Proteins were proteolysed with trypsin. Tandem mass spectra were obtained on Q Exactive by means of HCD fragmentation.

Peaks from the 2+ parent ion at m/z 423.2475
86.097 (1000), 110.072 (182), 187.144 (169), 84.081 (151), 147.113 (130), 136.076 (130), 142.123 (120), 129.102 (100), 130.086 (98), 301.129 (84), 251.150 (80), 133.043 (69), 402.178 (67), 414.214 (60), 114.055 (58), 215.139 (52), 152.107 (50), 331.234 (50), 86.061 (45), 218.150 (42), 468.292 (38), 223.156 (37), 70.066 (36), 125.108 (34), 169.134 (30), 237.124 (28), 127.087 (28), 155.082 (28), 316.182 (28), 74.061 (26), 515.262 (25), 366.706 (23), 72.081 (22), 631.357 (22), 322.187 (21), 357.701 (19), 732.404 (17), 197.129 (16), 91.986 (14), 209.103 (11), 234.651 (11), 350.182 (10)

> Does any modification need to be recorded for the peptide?
No, none to report.

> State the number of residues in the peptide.
A total of 7 residues.

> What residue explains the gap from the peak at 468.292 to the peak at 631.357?
Observed difference: 163.065. Matching residue: tyrosine (Y). Residue mass: 163.063.

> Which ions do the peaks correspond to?
74.061: imm(T) | 84.081: imm(K-NH3) | 86.097: imm(L/I) | 110.072: imm(H) | 129.102: y1-H2O | 130.086: y1-NH3 | 136.076: imm(Y) | 147.113: y1 | 187.144: a2 | 197.129: b2-H2O | 215.139: b2 | 218.150: y2 | 223.156: internal HI-CO | 234.651: y4++ | 251.150: internal HI | 301.129: internal YH | 316.182: y5++ | 322.187: internal HIA | 331.234: y3 | 357.701: y6-H2O++ | 366.706: y6++ | 402.178: internal TYH | 414.214: internal YHI | 468.292: y4 | 515.262: b4 | 631.357: y5 | 732.404: y6

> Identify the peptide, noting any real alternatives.
LTYHIAK, 99%

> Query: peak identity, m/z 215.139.
Peak m/z 215.139 -> b2: the first 2 residues (LT), charge 1+.

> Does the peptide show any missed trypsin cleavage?
No missed cleavages.

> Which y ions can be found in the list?
y1, y2, y3, y4, y5 and y6.